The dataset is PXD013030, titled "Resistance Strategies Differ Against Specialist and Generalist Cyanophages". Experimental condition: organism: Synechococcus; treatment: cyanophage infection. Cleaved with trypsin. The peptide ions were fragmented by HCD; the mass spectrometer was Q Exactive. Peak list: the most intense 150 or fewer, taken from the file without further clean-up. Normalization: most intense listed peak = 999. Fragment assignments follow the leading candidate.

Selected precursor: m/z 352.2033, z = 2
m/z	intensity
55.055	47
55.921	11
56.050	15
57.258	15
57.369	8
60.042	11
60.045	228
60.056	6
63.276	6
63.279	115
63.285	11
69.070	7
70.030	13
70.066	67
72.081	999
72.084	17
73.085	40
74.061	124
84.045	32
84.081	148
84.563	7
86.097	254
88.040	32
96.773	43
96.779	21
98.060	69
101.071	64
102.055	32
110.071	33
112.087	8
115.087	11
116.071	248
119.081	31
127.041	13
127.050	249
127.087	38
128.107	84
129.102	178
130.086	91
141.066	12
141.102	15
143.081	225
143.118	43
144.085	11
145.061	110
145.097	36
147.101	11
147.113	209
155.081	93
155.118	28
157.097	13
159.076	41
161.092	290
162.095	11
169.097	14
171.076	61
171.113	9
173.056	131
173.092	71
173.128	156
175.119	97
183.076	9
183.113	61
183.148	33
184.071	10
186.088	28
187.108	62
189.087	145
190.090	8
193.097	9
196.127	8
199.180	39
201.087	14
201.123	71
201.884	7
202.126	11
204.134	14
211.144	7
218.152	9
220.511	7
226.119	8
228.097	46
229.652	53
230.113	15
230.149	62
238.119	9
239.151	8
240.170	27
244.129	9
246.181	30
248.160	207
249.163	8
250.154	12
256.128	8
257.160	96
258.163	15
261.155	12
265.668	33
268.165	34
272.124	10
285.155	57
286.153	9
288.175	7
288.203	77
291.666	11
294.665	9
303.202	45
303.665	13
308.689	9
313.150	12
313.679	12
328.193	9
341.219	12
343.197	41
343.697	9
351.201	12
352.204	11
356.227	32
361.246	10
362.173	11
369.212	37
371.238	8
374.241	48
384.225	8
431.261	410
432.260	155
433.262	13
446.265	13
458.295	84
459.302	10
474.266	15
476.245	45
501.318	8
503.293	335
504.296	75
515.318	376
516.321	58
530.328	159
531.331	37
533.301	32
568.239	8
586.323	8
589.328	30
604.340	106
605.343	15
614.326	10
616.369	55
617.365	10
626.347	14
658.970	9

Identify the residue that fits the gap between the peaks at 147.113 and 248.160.
The peaks are 101.047 apart, matching threonine (T) with residue mass 101.048.

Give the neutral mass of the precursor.
Multiplying (m/z − 1.00728) by 2 gives a neutral mass of 702.392 Da.

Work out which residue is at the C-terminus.
Lysine, K.

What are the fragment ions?
y1 +K	147.113
y2 +T	248.160
y3 +I	361.246
y4 +P	458.295
y4++	229.652
y5 +G	515.318
y6 +T	616.369
y6++	308.689
b2 +ST	189.087
y1-H2O	129.102
y1-NH3	130.086
y2-H2O	230.149
b2-H2O	171.076
b3-H2O	228.097
a1	60.045
a2	161.092
prec-H2O++	343.197
prec++	352.204
int. TGP-H2O	238.119
int. TGP	256.128
int. GPI	268.165
int. TGPI	369.212
immonium P	70.066
immonium T	74.061
immonium K-NH3	84.081
immonium L/I	86.097
a2 13C	162.095
b2 13C	190.090
y2 13C	249.163
prec-H2O++ 13C	343.697
y4 13C	459.302
y5 13C	516.321

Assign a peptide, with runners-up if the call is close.
STGPITK
Confidence in the match: 98%
Other candidates: none
Probable second peptide in the scan: GDVGAGVK [z=2] - b2 173.056, y2 246.181, b3 272.124, y3 303.202, y4 374.241, y5 431.261, y6 530.328